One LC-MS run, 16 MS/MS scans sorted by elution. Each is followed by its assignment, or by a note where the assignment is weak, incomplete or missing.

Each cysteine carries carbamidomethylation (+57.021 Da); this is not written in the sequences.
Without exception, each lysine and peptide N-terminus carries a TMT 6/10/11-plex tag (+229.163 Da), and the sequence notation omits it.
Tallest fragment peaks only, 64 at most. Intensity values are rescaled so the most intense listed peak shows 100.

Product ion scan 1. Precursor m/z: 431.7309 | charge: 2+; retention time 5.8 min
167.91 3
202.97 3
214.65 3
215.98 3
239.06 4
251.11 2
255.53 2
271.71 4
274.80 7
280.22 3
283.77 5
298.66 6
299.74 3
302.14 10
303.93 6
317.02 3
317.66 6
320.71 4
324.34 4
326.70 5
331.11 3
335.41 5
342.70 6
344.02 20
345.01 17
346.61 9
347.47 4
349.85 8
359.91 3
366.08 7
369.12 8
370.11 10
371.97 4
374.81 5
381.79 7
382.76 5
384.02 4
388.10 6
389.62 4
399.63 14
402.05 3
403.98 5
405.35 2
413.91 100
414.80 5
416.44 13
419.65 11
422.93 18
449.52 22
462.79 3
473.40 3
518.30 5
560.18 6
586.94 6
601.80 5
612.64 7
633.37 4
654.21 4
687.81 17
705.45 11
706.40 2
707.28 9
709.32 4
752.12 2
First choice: no reliable match
Observed mass: 861.447 Da

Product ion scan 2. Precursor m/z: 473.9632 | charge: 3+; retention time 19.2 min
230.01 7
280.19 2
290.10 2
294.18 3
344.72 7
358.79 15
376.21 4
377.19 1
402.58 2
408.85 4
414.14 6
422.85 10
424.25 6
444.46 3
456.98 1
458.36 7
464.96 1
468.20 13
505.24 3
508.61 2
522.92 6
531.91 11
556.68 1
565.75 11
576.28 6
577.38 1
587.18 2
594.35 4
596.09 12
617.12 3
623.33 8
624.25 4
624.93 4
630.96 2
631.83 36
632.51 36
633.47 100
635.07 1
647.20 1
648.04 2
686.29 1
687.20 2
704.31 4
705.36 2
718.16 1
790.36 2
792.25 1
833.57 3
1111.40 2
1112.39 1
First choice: DIM(ox)VALRK (prob. 55%); alternatively KEGSSPK (prob. 15%)
Observed mass: 1418.868 Da
Ion assignments (top candidate):
mz,ion
376.21,y1 +K
358.79,y4(2+) +ALR
458.36,b2 +DI
704.31,b4 +M(ox)V
522.92,b7(2+) +ALR
468.20,precursor-H2O(3+)
377.19,y1 13C
705.36,b4 13C

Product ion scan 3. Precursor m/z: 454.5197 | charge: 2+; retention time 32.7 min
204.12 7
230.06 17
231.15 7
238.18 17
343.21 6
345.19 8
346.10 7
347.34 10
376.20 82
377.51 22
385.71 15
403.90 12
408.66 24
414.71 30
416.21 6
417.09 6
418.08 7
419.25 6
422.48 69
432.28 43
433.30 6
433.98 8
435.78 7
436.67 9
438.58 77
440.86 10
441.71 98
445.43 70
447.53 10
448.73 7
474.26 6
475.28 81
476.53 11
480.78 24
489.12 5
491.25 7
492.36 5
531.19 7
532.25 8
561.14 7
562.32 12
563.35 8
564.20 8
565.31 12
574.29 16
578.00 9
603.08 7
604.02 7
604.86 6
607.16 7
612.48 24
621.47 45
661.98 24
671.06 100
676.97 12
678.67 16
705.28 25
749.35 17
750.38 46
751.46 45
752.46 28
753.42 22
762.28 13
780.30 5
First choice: no peptide assigned
Observed mass: 907.025 Da

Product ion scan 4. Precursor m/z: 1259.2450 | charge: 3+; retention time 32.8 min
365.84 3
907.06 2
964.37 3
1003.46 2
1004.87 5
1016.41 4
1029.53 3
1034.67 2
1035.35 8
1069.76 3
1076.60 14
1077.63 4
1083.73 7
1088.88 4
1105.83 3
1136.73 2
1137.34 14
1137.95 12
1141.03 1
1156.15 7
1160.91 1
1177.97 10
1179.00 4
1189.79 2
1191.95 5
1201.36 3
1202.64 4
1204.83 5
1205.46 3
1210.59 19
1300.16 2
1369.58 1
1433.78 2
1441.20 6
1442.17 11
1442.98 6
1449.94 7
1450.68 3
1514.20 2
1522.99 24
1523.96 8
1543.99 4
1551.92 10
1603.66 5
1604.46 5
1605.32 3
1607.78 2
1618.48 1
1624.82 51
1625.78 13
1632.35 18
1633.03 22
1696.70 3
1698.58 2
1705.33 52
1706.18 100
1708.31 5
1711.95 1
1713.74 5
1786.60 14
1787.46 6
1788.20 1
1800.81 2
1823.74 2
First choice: unidentified
Observed mass: 3774.713 Da

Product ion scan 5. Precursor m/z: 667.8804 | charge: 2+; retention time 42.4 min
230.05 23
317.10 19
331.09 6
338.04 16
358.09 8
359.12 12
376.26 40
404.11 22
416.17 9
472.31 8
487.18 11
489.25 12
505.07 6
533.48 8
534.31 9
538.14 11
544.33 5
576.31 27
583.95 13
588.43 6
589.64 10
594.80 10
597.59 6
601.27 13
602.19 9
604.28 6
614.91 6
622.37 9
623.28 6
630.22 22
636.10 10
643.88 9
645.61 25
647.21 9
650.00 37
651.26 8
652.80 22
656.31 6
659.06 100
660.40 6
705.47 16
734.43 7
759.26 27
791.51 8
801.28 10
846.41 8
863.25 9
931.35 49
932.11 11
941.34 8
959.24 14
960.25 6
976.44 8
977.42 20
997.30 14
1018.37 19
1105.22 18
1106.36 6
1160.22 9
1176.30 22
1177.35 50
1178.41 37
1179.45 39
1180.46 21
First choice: SSPEESLK (prob. 80%)
Observed mass: 1333.746 Da
Ion assignments:
mz,ion
376.26,y1 +K
489.25,y2 +L
576.31,y3 +S
705.47,y4 +E
931.35,y6 +PE
1018.37,y7 +S
317.10,b1 +S
404.11,b2 +S
630.22,b4 +PE
759.26,b5 +E
846.41,b6 +S
959.24,b7 +L
358.09,y1-H2O
359.12,y1-NH3
472.31,y2-NH3
941.34,b7-H2O
659.06,precursor-H2O(2+)
960.25,b7 13C

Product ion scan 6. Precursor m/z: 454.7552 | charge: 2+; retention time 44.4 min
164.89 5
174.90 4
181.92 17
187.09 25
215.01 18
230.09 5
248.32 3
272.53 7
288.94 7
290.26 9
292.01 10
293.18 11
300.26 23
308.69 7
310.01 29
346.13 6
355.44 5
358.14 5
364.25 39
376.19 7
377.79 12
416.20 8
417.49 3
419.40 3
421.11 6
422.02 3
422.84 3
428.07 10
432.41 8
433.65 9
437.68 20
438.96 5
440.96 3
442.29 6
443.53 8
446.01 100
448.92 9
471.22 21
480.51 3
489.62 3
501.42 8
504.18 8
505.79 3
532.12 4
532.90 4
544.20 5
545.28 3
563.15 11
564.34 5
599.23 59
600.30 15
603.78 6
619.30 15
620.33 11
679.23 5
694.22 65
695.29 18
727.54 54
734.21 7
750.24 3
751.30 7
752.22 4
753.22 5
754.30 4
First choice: unassigned
Observed mass: 907.496 Da

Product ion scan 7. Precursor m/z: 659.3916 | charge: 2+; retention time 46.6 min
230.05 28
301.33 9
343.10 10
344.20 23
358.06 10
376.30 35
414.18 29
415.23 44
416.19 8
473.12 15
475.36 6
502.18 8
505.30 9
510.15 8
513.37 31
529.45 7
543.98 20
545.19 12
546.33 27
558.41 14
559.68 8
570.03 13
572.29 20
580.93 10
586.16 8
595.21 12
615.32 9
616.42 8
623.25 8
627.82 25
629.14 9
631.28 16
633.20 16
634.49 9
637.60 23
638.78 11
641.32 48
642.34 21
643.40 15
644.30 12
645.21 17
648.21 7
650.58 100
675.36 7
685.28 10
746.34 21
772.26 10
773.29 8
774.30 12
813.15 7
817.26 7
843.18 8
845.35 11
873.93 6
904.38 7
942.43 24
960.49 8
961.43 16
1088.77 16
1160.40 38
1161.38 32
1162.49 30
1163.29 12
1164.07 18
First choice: NEVLQEK (prob. 85%)
Protein match: Anoctamin-9 (Ano9, P86044)
Residues: 724-730
Taxon: Mus musculus
Observed mass: 1316.769 Da
Residues whose order the peaks leave open: none
Ion assignments:
mz,ion
376.30,y1 +K
505.30,y2 +E
633.20,y3 +Q
746.34,y4 +L
845.35,y5 +V
344.20,b1 +N
473.12,b2 +E
572.29,b3 +V
685.28,b4 +L
942.43,b6 +QE
615.32,y3-H2O
650.58,precursor-H2O(2+)

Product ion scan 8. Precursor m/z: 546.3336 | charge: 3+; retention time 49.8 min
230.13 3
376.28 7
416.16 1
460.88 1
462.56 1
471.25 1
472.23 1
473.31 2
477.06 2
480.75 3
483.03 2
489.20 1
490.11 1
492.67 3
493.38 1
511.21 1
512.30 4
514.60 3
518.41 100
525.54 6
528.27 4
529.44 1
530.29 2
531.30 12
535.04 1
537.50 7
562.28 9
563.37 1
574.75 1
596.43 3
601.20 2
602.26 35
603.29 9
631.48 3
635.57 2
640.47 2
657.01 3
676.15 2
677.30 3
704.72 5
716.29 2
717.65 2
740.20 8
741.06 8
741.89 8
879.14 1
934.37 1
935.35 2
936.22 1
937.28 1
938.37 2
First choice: GYLKDPEK (prob. 75%)
Observed mass: 1635.979 Da
Ion assignments:
mz,ion
376.28,y1 +K
602.26,y3 +PE
518.41,b5(2+)
631.48,b7(2+) +PE
603.29,y3 13C

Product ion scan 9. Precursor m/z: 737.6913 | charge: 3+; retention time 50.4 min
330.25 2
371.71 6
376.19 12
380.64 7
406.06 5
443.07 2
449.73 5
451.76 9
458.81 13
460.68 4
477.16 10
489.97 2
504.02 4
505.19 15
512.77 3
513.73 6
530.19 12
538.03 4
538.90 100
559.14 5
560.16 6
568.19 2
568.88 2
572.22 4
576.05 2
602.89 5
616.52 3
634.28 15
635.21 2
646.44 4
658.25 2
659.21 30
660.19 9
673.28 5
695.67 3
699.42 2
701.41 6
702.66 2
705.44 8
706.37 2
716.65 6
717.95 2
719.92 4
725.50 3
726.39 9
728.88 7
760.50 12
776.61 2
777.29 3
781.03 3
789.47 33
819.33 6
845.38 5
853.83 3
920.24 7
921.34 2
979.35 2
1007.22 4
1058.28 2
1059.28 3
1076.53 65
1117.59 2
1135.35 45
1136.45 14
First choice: no peptide assigned
Observed mass: 2210.052 Da

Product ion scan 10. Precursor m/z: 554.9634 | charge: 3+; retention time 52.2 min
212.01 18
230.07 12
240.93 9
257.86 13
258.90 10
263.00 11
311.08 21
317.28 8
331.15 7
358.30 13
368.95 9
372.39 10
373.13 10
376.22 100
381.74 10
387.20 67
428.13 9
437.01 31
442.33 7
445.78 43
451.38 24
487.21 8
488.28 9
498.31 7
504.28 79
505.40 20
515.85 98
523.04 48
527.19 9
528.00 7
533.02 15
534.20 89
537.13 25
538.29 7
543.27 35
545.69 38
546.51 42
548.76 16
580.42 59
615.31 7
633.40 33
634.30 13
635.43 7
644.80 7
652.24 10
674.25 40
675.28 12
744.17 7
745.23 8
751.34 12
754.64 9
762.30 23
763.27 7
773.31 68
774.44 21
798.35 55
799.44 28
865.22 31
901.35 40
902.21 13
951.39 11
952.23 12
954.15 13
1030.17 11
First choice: EWLDEQQEK (prob. 80%)
Observed mass: 1661.868 Da
Ion assignments:
mz,ion
376.22,y1 +K
633.40,y3 +QE
317.28,y3(2+)
445.78,y5(2+) +EQ
773.31,b4
387.20,b4(2+)
515.85,b6(2+) +EQ
358.30,y1-H2O
487.21,y2-H2O
488.28,y2-NH3
615.31,y3-H2O
372.39,y4-H2O(2+)
331.15,a1
634.30,y3 13C
774.44,b4 13C

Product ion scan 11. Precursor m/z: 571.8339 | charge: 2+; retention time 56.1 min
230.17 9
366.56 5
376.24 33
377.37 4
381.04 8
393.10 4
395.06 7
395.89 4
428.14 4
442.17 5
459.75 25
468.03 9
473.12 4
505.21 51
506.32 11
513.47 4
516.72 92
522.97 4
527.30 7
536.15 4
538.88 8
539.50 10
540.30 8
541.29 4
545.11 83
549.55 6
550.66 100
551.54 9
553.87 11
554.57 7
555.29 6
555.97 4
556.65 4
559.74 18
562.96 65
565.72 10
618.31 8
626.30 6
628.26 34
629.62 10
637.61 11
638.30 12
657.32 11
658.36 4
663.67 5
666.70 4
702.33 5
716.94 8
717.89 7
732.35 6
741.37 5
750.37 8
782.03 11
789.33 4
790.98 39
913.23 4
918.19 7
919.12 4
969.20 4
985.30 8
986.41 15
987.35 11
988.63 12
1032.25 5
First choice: no reliable match
Observed mass: 1141.653 Da

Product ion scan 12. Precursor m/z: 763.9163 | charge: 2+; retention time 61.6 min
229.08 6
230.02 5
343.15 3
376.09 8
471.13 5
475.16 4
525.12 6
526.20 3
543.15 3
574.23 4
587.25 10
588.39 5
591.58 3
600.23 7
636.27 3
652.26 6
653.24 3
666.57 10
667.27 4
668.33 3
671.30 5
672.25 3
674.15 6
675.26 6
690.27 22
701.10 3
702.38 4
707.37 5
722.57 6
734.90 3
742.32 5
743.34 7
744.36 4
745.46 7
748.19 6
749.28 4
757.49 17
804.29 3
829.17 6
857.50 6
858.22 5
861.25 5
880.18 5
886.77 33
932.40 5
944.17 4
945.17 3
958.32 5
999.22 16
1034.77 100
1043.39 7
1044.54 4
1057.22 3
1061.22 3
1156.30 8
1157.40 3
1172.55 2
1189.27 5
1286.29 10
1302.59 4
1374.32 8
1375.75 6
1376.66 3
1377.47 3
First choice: no confident match
Observed mass: 1525.818 Da

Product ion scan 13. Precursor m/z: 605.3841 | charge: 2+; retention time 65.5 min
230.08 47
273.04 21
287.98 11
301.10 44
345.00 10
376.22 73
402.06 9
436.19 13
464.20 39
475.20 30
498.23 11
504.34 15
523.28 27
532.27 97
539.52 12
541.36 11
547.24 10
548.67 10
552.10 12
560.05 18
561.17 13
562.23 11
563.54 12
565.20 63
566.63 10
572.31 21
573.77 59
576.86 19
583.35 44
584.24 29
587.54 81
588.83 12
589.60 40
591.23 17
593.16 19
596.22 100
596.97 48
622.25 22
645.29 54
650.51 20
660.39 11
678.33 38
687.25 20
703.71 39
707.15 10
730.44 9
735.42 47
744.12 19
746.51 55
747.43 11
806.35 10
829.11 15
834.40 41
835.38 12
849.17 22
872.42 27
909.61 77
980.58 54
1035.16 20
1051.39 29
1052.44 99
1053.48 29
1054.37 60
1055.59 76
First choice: AYGTIVK (prob. 75%); alternatively AYTGIVK (prob. 10%)
Observed mass: 1208.754 Da
Ion assignments (top candidate):
mz,ion
376.22,y1 +K
475.20,y2 +V
746.51,y5 +GTI
909.61,y6 +Y
301.10,b1 +A
464.20,b2 +Y
622.25,b4 +GT
735.42,b5 +I
834.40,b6 +V
273.04,a1
436.19,a2
596.22,precursor-H2O(2+)
747.43,y5 13C
835.38,b6 13C

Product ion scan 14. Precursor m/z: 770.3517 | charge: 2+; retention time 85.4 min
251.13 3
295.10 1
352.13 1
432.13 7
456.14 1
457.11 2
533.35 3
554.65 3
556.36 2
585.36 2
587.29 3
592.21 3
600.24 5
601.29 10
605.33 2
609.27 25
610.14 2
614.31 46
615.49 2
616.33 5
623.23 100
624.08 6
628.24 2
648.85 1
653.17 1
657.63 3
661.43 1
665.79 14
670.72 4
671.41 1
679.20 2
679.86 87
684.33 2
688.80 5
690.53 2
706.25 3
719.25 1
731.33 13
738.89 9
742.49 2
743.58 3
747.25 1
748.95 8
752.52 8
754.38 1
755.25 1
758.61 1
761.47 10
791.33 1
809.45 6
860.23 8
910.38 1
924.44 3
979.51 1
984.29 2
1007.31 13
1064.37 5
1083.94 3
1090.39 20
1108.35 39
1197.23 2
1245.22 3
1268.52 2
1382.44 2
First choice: unassigned
Observed mass: 1538.689 Da

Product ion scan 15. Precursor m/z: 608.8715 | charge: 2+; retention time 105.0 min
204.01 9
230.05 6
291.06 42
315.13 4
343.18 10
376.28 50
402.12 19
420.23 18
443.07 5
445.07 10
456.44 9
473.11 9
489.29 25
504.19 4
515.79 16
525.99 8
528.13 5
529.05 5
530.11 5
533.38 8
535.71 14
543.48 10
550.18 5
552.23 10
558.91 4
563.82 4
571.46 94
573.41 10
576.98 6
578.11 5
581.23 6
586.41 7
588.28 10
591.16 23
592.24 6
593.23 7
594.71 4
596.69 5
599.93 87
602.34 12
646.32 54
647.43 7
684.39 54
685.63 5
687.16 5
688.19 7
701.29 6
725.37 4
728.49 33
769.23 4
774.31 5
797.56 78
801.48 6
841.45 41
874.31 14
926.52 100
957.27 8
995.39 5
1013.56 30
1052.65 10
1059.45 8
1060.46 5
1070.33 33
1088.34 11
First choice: unidentified
Observed mass: 1215.728 Da

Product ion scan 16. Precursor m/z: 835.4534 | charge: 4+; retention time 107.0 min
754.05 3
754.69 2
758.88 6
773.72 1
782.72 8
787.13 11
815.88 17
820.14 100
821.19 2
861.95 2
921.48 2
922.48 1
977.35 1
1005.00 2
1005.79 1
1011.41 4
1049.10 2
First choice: no confident match
Observed mass: 3337.784 Da

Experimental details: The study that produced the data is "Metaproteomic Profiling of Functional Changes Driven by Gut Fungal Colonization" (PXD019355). Sample organism: Mus musculus. Gnotobiotic mice were colonized with a bacterial consortium, a fungal consortium, both, or kept germ-free to study how gut fungi change the host proteome. Jejunal tissue was analysed with TMT 6-plex labelling, with several samples mixed in each run. Sample details: material: jejunal tissue. Proteolysis: trypsin. Recorded with CID fragmentation (instrument: Orbitrap Fusion Lumos). Fragment m/z values are accurate only to about 0.5.